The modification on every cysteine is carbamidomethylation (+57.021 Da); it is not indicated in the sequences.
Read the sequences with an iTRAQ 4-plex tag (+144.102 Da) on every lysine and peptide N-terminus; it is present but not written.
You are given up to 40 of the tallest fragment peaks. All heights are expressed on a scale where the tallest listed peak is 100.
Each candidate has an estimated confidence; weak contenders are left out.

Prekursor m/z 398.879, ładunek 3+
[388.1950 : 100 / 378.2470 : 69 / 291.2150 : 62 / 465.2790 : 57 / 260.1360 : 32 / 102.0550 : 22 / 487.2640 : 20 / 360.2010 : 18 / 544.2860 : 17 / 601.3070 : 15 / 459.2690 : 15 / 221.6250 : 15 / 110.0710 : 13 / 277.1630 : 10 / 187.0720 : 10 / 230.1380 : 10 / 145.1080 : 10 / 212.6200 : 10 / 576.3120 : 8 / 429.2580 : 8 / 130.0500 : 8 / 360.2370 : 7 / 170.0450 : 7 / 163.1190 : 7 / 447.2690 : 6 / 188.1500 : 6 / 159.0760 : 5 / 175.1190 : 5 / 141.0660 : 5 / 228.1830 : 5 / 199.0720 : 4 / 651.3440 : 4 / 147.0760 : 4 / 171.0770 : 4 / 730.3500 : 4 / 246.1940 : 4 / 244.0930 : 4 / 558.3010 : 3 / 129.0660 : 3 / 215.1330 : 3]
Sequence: DQVGGESSK
Match probability: 99%
Next best: none in contention
Chemical formula: C43[13C]6H83N13[15N]2O19 | Explained intensity: 78% | Backbone bonds with an ion: 8 of 8 | Protein match: Golgi-associated RAB2B interactor protein 3 (Garin3, Q5STT6) | Protein positions: 402-410 | Residues the ladder does not order: none
Assignments:
102.0550,E immonium
145.1080,tag ion
159.0760,internal-GE-28
187.0720,internal-GE
244.0930,internal-GGE
260.1360,b1
291.2150,y1
360.2010,a2
360.2370,y2-18
378.2470,y2
388.1950,b2
447.2690,y3-18
459.2690,a3
465.2790,y3
487.2640,b3
544.2860,b4
576.3120,y4-18
601.3070,b5
651.3440,y5
730.3500,b6

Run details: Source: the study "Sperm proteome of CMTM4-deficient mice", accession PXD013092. This one is from Mus musculus. Sample details: material: sperm; itraq mix: Cmtm4 knockout and wild type. The enzyme used for digestion was trypsin. Measurements were performed with Q Exactive as the instrument.